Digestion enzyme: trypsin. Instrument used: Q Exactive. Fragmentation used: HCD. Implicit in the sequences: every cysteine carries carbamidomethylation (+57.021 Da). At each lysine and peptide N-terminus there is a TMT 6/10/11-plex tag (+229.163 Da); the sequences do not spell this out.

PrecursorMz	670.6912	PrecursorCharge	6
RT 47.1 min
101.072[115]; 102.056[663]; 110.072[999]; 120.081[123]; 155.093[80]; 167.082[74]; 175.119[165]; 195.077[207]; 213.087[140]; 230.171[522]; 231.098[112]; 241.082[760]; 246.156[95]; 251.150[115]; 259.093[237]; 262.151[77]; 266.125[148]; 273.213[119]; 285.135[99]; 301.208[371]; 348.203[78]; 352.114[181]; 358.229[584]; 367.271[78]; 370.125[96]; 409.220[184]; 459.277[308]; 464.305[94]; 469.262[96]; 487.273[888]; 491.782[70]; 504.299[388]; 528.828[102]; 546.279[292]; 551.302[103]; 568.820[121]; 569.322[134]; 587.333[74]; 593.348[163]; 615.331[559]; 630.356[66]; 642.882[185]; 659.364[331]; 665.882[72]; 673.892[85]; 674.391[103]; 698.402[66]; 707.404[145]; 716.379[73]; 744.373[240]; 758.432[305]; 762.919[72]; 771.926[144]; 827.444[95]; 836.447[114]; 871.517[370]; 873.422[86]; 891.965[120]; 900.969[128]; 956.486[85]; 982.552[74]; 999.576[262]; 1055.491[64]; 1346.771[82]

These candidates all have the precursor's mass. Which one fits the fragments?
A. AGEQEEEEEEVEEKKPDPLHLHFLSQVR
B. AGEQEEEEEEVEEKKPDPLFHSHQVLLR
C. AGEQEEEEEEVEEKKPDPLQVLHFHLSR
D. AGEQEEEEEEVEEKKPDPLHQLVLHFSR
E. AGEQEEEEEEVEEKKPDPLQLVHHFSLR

Pick D, AGEQEEEEEEVEEKKPDPLHQLVLHFSR. Matches among the b and y ions: 11 for A, 10 for B, 12 for C, 17 for D and 11 for E.

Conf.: 99%
What each peak is: 101.072 [imm(Q)], 102.056 [imm(E)], 110.072 [imm(H)], 120.081 [imm(F)], 175.119 [y1], 213.087 [internal PD], 230.171 [whole tag], 231.098 [internal EE-CO], 241.082 [internal EE-H2O], 251.150 [internal LH], 259.093 [internal EE], 262.151 [y2], 266.125 [internal HQ], 273.213 [a1], 285.135 [internal HF], 301.208 [b1], 348.203 [internal PLH], 358.229 [b2], 409.220 [y3], 459.277 [a3], 469.262 [b3-H2O], 487.273 [b3], 491.782 [y8-NH3 2+], 546.279 [y4], 568.820 [y9 2+], 569.322 [y9 2+ 13C], 587.333 [a4], 615.331 [b4], 659.364 [y5], 673.892 [y11 2+], 674.391 [y11 2+ 13C], 716.379 [a5], 744.373 [b5], 758.432 [y6], 871.517 [y7], 873.422 [b6], 982.552 [y8-NH3], 999.576 [y8], 1346.771 [y11]